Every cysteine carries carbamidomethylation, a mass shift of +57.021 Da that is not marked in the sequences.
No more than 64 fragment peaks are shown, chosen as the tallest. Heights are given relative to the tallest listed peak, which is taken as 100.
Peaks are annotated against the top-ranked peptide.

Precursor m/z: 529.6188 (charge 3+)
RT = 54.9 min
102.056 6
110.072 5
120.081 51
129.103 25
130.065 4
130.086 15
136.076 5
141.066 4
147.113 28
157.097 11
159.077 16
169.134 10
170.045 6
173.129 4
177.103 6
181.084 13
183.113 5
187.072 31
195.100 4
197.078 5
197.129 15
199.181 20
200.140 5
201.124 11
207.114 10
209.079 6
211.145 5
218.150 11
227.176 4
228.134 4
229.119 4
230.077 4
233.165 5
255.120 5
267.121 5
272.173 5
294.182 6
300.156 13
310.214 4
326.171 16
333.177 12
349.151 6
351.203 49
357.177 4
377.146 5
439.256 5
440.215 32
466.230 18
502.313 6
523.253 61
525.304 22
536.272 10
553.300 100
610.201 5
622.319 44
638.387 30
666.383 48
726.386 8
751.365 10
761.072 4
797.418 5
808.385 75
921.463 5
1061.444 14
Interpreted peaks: 147.113: y1; 294.182: y2; 351.203: y3; 466.230: y4; 523.253: y5; 622.319: y6; 751.365: y7; 808.385: y8; 921.463: y9; 211.145: b2; 310.214: b3; 439.256: b4; 553.300: b5; 666.383: b6; 129.103: y1-H2O; 130.086: y1-NH3; 536.272: b5-NH3; 525.304: a5; 638.387: a6; 157.097: int VG; 159.077: int GE-CO; 169.134: int PV-CO; 187.072: int GE; 197.129: int PV; 199.181: int IL-CO; 200.140: int NI-CO; 201.124: int VE-CO; 227.176: int IL; 228.134: int NI; 229.119: int VE; 230.077: int GDG; 300.156: int LGE; 326.171: int PVE; 357.177: int ENI; 377.146: int GDGF; 440.215: int PVEN; 102.056: Imm-E; 120.081: Imm-F
Top candidate: IPVENILGEVGDGFK
Confidence: 0.99
Formula: C72H115N17O23 | Precursor error: -0.4 ppm | Source protein: Complex I assembly factor ACAD9, mitochondrial (ACAD9, Q9H845) | Position in protein: 280-294

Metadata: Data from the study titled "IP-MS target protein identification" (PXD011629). The sample: material: SDS-PAGE gel band of immunoprecipitate; treatment: immunoprecipitation with monoclonal antibody; extract: antibody pull-down, in-gel digest. Digest: trypsin. Ion dissociation was performed by HCD.